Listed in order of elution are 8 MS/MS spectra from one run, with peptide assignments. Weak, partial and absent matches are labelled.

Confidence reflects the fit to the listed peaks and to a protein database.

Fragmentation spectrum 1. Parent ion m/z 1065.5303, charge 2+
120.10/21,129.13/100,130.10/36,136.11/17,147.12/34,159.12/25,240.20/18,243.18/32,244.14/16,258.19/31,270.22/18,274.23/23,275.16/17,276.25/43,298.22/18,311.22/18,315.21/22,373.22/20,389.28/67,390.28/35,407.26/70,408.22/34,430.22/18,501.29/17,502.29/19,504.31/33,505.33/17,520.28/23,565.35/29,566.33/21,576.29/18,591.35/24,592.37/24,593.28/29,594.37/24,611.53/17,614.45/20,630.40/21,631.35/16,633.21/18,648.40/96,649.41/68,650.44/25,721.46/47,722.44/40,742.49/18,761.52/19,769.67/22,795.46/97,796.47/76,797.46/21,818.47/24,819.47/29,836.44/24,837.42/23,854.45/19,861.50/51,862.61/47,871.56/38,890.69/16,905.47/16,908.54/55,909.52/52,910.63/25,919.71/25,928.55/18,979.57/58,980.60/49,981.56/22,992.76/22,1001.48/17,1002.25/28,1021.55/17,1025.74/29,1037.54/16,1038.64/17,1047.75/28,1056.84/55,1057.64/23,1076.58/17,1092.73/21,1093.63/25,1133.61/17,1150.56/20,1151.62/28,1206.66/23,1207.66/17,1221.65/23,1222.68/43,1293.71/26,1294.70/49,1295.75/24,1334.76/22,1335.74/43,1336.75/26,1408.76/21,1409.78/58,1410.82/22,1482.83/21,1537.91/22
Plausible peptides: {"KYDWKDSN(+0.98)LALFGSDLEK": "50%", "KYDWKDSNLALFGSDLEK via the M+1 peak": "40%"}
Fragment assignments under the best match: 120.10: imm(F) | 129.13: y1-H2O | 136.11: imm(Y) | 147.12: y1 | 159.12: imm(W) | 274.23: b2-H2O | 276.25: y2 | 389.28: y3 | 407.26: b3 | 504.31: y4 | 565.35: a4 | 576.29: b4-NH3 | 591.35: y5 | 593.28: b4 | 630.40: y6-H2O | 648.40: y6 | 721.46: b5 | 769.67: y14^2+ | 795.46: y7 | 818.47: b6-H2O | 819.47: b6-NH3 | 836.44: b6 | 871.56: b15^2+ | 905.47: b7-H2O | 908.54: y8 | 979.57: y9 | 992.76: b17^2+ or y17-H2O^2+ | 1021.55: b8-NH3 | 1038.64: b8 | 1056.84: parent-H2O^2+ | 1092.73: y10 | 1133.61: b9-H2O | 1151.62: b9 | 1207.66: y11 | 1222.68: b10 | 1294.70: y12 | 1295.75: y12 M+1 | 1335.74: b11 | 1336.75: b11 M+1 | 1409.78: y13 | 1410.82: y13 M+1 | 1482.83: b12 | 1537.91: y14

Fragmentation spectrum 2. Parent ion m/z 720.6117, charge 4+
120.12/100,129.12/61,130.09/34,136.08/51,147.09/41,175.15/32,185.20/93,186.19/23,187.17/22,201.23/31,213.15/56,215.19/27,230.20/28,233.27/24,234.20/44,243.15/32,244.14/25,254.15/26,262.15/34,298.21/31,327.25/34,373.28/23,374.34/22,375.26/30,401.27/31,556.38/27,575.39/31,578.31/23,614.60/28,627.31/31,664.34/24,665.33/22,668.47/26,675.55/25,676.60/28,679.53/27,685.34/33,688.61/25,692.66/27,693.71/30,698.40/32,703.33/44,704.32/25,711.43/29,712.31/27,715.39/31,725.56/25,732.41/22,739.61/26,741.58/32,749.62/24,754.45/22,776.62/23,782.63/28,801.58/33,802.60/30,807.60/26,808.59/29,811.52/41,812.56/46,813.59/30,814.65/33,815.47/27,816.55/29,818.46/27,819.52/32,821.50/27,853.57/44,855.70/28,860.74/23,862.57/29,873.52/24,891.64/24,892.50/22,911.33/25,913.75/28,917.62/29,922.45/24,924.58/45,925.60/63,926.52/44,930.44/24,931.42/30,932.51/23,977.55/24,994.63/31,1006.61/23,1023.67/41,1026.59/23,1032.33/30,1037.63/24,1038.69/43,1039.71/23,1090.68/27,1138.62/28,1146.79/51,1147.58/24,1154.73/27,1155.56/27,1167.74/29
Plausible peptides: {"VINFLNDGGDIHTC(+57.02)NANGLNALHLSAK via the M+1 peak": "95%"}
Fragment assignments: 120.12: imm(F) | 129.12: y1-H2O | 147.09: y1 | 185.20: a2 | 213.15: b2 | 327.25: b3 | 668.47: y6 | 739.61: y7 | 816.55: b7 | 853.57: y8 | 862.57: b16-H2O^2+ | 873.52: b8 | 917.62: y17^2+ | 930.44: b9 | 1006.61: y10-NH3 | 1023.67: y10 | 1032.33: y20^2+ | 1146.79: y22^2+

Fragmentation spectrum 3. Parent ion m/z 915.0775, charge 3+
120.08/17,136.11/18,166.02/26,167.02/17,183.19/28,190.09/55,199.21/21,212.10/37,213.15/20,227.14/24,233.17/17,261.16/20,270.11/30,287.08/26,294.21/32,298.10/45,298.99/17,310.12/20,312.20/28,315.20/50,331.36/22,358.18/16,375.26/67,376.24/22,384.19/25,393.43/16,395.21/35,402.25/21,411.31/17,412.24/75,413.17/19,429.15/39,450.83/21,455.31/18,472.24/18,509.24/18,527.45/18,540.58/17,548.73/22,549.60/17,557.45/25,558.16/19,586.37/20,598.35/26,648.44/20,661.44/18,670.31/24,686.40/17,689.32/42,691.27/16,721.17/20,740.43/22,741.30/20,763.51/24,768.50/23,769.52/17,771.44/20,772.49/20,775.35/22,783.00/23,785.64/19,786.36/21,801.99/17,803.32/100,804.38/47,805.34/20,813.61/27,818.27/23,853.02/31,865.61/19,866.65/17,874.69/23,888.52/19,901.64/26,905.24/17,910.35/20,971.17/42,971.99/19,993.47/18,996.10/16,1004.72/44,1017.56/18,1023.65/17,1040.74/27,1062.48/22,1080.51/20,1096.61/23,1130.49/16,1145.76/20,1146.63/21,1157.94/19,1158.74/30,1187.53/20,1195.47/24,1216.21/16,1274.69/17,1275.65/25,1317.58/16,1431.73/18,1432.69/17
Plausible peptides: {"(+57.02)-C(+57.02)PNPYNPITVVDEGHETHGFNAAF": "35%"}
Fragment assignments: 120.08: imm(F) | 136.11: imm(Y) | 166.02: y1 | 190.09: a1 | 287.08: a2 | 315.20: b2 | 429.15: b3 | 689.32: b5 | 803.32: b6 | 804.38: b6 M+1 | 971.17: y18^2+ | 993.47: y9 | 1130.49: y10 | 1187.53: y11 | 1431.73: y13 | 1432.69: y13 M+1

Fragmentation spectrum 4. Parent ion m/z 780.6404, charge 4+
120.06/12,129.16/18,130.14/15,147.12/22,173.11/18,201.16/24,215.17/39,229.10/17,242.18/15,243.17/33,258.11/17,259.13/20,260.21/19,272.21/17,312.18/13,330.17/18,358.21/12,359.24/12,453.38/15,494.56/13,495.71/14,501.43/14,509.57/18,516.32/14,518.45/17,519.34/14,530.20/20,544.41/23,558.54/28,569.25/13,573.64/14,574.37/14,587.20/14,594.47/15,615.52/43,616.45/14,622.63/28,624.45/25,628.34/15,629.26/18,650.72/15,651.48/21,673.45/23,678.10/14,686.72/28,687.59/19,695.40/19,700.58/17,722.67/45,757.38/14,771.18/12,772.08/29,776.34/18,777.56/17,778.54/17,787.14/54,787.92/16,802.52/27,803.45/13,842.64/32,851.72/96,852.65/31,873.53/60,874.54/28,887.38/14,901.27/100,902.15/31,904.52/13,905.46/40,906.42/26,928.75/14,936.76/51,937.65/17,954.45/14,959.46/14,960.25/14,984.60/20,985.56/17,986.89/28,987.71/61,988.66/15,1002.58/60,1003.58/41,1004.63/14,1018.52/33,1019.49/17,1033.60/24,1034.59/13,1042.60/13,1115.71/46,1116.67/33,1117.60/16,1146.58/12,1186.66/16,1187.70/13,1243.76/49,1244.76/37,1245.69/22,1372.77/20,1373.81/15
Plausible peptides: {"LEM(+15.99)EKEELQTAVEEAEGALEAEEGKVLK via the M+1 peak": "99%"}
Fragment assignments: 129.16: y1-H2O | 147.12: y1 | 215.17: a2 | 242.18: y2-H2O | 243.17: b2 | 260.21: y2 | 359.24: y3 | 453.38: b7^2+ | 544.41: y5 | 558.54: y10^2+ | 622.63: y12^2+ | 624.45: b10^2+ | 673.45: y6 | 722.67: y14^2+ | 776.34: b6 | 787.14: y15^2+ | 802.52: y7 | 803.45: y7 M+1 | 851.72: y16^2+ | 873.53: y8 | 874.54: y8 M+1 | 887.38: b7-H2O | 901.27: y17^2+ | 905.46: b7 | 906.42: b7 M+1 | 936.76: y18^2+ | 984.60: y9-H2O | 1002.58: y9 | 1003.58: y9 M+1 | 1018.52: b8 | 1019.49: b8 M+1 | 1115.71: y10 | 1116.67: y10 M+1 | 1146.58: b9 | 1186.66: y11 | 1187.70: y11 M+1 | 1243.76: y12 | 1244.76: y12 M+1 | 1372.77: y13 | 1373.81: y13 M+1

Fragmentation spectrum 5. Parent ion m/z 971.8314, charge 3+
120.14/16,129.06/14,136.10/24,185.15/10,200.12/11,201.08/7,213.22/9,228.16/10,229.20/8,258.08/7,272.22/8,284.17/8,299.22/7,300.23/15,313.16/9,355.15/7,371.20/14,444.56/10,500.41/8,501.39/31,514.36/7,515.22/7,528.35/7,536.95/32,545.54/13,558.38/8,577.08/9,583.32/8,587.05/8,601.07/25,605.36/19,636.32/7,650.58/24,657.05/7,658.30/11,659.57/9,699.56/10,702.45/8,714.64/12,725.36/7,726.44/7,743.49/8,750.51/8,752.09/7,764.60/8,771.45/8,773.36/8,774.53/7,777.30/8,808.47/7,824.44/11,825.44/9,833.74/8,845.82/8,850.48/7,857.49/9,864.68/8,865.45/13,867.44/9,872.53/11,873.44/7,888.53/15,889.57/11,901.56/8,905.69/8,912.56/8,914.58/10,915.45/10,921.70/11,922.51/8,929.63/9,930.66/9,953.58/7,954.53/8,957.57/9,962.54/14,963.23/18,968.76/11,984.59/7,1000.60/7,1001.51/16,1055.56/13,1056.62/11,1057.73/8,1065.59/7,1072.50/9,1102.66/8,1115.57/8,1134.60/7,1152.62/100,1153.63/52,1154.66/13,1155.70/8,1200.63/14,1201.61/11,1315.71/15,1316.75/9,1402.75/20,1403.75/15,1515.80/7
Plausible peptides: {"(+57.02)-NKAPDAAYLAQVVISYPSTFDYIGPR": "70%"}
Fragment assignments: 120.14: imm(F) | 136.10: imm(Y) | 300.23: b2 | 371.20: b3 | 501.39: b9^2+ | 528.35: y9^2+ | 536.95: b10^2+ | 577.08: y10^2+ | 583.32: b5 | 601.07: b11^2+ | 605.36: y5 | 636.32: b6-H2O | 650.58: b12^2+ | 702.45: y6-H2O | 725.36: b7 | 850.48: y7-NH3 | 857.49: y15^2+ | 867.44: y7 | 872.53: b16-H2O^2+ | 888.53: b8 | 889.57: b8 M+1 | 912.56: y16-H2O^2+ | 921.70: y16^2+ | 984.59: b9-NH3 | 1001.51: b9 | 1055.56: y9 | 1056.62: y9 M+1 | 1072.50: b10 | 1134.60: y10-H2O | 1152.62: y10 | 1153.63: y10 M+1 | 1200.63: b11 | 1201.61: b11 M+1 | 1315.71: y11 | 1316.75: y11 M+1 | 1402.75: y12 | 1403.75: y12 M+1 | 1515.80: y13

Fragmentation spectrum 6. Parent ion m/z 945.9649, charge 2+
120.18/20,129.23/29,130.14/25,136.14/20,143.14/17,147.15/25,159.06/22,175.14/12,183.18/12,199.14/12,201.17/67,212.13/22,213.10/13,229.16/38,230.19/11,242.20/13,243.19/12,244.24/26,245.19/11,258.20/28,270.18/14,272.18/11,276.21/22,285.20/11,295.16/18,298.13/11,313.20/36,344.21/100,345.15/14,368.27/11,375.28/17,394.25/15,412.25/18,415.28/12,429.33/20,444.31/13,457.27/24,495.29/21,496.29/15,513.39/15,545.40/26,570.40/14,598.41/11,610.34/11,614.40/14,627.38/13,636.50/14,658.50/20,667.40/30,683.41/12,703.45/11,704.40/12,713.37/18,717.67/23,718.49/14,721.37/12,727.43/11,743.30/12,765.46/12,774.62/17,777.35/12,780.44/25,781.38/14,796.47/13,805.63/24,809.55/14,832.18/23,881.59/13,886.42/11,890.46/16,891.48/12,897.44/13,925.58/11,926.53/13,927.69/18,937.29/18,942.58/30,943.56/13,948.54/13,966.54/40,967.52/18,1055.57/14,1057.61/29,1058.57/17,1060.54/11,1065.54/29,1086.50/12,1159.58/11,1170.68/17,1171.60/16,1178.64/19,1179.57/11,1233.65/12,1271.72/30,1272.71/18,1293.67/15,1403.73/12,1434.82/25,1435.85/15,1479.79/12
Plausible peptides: {"PNTVWDLVGELGDGSFGK": "99%"}
Fragment assignments: 120.18: imm(F) | 147.15: y1 | 159.06: imm(W) | 212.13: b2 | 285.20: a3 | 295.16: b3-H2O | 313.20: b3 | 394.25: b4-H2O | 412.25: b4 | 495.29: y5 | 570.40: a5 | 598.41: b5 | 610.34: y6 | 667.40: y7 | 713.37: b6 | 780.44: y8 | 781.38: y8 M+1 | 897.44: y17^2+ or a8 | 925.58: b8 | 937.29: parent-H2O^2+ | 966.54: y10 | 967.52: y10 M+1 | 1065.54: y11 | 1178.64: y12 | 1179.57: y12 M+1 | 1293.67: y13 | 1479.79: y14

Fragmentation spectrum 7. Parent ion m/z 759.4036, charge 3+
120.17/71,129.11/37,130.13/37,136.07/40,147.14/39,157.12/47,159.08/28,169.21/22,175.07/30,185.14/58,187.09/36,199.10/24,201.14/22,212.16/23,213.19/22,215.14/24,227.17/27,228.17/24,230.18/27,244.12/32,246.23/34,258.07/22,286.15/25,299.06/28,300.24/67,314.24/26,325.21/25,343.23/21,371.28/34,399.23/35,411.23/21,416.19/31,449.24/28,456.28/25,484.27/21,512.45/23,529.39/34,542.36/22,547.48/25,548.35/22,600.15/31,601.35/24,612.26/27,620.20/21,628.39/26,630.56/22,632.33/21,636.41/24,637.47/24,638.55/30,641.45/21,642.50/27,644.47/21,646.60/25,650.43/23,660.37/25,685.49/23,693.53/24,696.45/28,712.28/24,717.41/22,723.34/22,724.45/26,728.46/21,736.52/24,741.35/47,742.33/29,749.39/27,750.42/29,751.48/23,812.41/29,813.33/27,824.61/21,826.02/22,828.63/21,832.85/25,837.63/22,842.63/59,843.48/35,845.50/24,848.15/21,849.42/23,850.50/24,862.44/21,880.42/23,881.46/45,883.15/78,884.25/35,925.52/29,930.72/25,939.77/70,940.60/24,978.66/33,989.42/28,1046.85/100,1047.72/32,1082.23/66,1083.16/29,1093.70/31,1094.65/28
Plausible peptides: {"IADVLTQLLQSDDPSELGIVK, carrying a sodium ion in place of a proton (+21.982 Da) at an undetermined site": "90%"}
Fragment assignments: 129.11: y1-H2O | 147.14: y1 | 157.12: a2 | 185.14: b2 | 246.23: y2 | 300.24: b3 | 399.23: b4 | 416.19: y4 | 529.39: y5 | 641.45: y6-NH3 | 660.37: b12^2+ | 724.45: b7-NH3 | 728.46: y7-NH3 | 741.35: b7 | 742.33: b7 M+1 | 842.63: y8 | 843.48: y8 M+1 | 883.15: y16^2+ | 939.77: y17^2+ | 1046.85: y19^2+ | 1082.23: y20^2+

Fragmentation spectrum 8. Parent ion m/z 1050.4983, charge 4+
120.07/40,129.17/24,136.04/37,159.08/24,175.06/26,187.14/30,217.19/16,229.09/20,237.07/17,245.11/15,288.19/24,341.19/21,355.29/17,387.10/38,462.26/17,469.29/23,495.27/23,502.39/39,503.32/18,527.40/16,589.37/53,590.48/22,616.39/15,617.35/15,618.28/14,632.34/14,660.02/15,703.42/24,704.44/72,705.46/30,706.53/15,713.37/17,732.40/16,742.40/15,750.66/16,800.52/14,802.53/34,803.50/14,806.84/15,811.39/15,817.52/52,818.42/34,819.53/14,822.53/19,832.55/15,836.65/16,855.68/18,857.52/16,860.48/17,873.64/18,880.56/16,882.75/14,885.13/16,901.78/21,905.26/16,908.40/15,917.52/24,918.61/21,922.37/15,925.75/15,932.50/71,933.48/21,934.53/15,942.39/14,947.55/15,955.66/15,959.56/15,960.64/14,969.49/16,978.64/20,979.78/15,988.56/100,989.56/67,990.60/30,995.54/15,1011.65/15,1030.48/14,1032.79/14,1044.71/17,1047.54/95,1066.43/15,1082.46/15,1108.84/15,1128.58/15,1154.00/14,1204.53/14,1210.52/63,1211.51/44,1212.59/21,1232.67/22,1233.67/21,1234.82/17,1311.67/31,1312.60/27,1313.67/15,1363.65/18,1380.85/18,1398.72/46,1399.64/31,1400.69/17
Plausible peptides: {"SVVSFKPTAAPFFSFDNLNNATEDSLSTYDDLDSDVIR via the M+1 peak": "85%", "SVVSFKPTAAPFFSFDNLN(+0.98)NATEDSLSTYDDLDSDVIR": "5%"}
Fragment assignments under the best match: 120.07: imm(F) | 136.04: imm(Y) | 159.08: a2 | 175.06: y1 | 187.14: b2 | 288.19: y2 | 502.39: y4 | 589.37: y5 | 590.48: y5 M+1 | 704.44: y6 | 705.46: y6 M+1 | 817.52: y7 | 818.42: y7 M+1 | 857.52: y15^2+ | 917.52: b9 | 932.50: y8 | 933.48: y8 M+1 | 978.64: b18^2+ | 988.56: b10 | 989.56: b10 M+1 | 1030.48: y9-NH3 | 1047.54: y9 | 1210.52: y10 | 1211.51: y10 M+1 | 1232.67: b12 | 1233.67: b12 M+1 | 1311.67: y11 | 1312.60: y11 M+1 | 1398.72: y12 | 1399.64: y12 M+1

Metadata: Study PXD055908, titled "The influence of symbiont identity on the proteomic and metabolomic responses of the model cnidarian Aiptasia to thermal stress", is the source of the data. The origin of the sample is Exaiptasia diaphana. Sample conditions: material: host tissue fraction (symbionts removed). Proteolysis: trypsin. MS2 spectra: HCD, acquired on Orbitrap Fusion Lumos. Expect fragment mass errors of up to 0.5 m/z.